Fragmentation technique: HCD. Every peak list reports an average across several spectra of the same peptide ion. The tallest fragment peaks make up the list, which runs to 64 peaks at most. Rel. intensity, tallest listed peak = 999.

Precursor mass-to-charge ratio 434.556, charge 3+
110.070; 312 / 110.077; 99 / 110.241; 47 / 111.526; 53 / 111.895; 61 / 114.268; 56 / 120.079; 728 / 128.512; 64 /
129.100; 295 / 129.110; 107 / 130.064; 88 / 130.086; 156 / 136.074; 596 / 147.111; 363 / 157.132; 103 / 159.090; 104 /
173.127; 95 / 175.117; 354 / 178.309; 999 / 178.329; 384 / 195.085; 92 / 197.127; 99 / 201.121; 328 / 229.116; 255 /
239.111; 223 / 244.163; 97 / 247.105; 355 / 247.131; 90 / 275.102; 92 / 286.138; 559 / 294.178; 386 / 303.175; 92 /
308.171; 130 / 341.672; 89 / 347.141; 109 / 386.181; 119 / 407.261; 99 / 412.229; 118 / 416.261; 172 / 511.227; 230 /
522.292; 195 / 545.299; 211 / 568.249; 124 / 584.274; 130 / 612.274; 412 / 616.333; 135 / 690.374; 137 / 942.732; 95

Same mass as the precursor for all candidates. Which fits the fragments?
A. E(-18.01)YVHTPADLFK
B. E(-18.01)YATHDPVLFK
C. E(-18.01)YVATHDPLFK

Option A.

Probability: 99%
Matched peaks: 110.07 -> imm H | 120.08 -> imm F | 129.10 -> y1-H2O | 130.09 -> y1-NH3 | 136.07 -> imm Y | 147.11 -> y1 | 247.11 -> a2 | 275.10 -> b2 | 294.18 -> y2 | 407.26 -> y3 | 511.23 -> b4 | 522.29 -> y4 | 584.27 -> a5 | 612.27 -> b5 | 690.37 -> y6